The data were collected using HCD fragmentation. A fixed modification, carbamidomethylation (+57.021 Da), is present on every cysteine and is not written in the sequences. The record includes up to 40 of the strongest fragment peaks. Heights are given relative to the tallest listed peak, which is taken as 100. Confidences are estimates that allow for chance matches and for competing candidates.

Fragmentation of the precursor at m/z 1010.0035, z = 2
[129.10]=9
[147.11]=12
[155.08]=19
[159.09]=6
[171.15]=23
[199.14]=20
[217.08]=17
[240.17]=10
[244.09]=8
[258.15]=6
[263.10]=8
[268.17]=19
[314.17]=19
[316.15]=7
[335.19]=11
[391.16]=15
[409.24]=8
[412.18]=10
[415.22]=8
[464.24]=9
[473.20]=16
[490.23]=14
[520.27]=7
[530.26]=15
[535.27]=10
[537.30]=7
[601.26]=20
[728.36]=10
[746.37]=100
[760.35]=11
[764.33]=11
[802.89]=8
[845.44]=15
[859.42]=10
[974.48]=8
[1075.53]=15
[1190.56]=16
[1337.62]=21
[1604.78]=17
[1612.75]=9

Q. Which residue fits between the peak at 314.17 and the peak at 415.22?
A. The match is threonine (T): gap 101.05, residue mass 101.05.

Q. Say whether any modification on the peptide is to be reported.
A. None.

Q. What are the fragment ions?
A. 147.11 = y1 +K; 335.19 = y3 +TS; 464.24 = y4 +E; 535.27 = y5 +A; 746.37 = y7 +PN; 845.44 = y8 +V; 974.48 = y9 +E; 1075.53 = y10 +T; 1190.56 = y11 +D; 1337.62 = y12 +F; 1604.78 = y15 +PGI; 802.89 = y15++; 199.14 = b2 +VV; 314.17 = b3 +D; 415.22 = b4 +T; 129.10 = y1-H2O; 728.36 = y7-H2O; 171.15 = a2; 155.08 = int PG; 217.08 = int DT; 263.10 = int FD; 268.17 = int PGI; 316.15 = int VDT; 412.18 = int PNAE; 530.26 = int PGIFD

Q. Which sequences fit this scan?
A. VVDTPGIFDTEVPNAETSK
ID confidence: almost certain

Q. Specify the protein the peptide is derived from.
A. GTPase IMAP family member 4 (GIMAP4, Q9NUV9), residues 83 to 101.